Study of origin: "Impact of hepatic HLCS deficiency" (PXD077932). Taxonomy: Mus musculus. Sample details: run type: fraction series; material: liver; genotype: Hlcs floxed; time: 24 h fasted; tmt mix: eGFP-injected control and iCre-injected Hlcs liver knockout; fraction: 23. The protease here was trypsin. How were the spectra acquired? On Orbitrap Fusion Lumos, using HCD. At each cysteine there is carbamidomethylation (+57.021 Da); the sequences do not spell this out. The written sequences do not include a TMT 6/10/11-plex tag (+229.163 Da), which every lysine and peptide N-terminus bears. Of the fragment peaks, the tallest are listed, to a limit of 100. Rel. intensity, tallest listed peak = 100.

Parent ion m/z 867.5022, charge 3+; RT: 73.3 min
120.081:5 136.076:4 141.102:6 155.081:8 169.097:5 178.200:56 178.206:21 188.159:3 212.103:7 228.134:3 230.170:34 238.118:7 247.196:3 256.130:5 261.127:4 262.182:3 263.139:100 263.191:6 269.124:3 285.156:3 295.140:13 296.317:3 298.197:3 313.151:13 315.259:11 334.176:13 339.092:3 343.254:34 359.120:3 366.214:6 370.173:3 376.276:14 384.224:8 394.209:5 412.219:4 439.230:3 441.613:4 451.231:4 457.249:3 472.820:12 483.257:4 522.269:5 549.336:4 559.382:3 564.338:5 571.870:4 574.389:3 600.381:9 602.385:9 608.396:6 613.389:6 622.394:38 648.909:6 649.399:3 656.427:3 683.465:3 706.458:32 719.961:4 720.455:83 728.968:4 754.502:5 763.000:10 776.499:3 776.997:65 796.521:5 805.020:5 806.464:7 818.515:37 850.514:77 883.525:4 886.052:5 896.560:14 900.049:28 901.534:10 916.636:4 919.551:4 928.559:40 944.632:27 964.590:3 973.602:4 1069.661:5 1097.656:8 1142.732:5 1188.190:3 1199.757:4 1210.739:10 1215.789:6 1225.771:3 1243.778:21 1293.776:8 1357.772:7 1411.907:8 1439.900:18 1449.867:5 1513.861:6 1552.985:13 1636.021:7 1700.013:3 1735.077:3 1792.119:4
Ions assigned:
ion	m/z
Imm-F	120.08
AP-CO internal	141.10
GP internal	155.08
AP internal	169.10
GPG internal	212.10
GVA internal	228.13
cleaved tag	230.17
PGT-H2O internal	238.12
PGT internal	256.13
IM[Oxidation] internal	261.13
y2	263.14
GPGT internal	313.15
a1	315.26
y3	334.18
b1	343.25
PGTGV internal	412.22
PVIM[Oxidation] internal	457.25
b4²⁺	472.82
PGTGVA internal	483.26
a3	559.38
b6²⁺	571.87
PFK internal	602.39
b7-H2O²⁺	613.39
b7²⁺	622.39
b9²⁺	720.46
b10²⁺	777.00
b11²⁺	850.51
b12²⁺	900.05
PFKPTT internal	901.53
a4	916.64
b13-H2O²⁺	919.55
b13²⁺	928.56
b4	944.63
b6	1142.73
a7	1215.79
b7-H2O	1225.77
b7	1243.78
a9	1411.91
b9	1439.90
b10	1552.99
b11-CH4SO	1636.02
b11	1700.01
b13-CH4SO	1792.12
Top candidate: LPFKPTTPVIM[Oxidation]VGPGTGVAPF [confident]
Formula: C118[13C]8H200N24[15N]2O30S; Theoretical neutral mass: 2599.4853 Da; Precursor mass error: -0.2 ppm; Species: Mus musculus; Precursor neutral mass: 2599.485 Da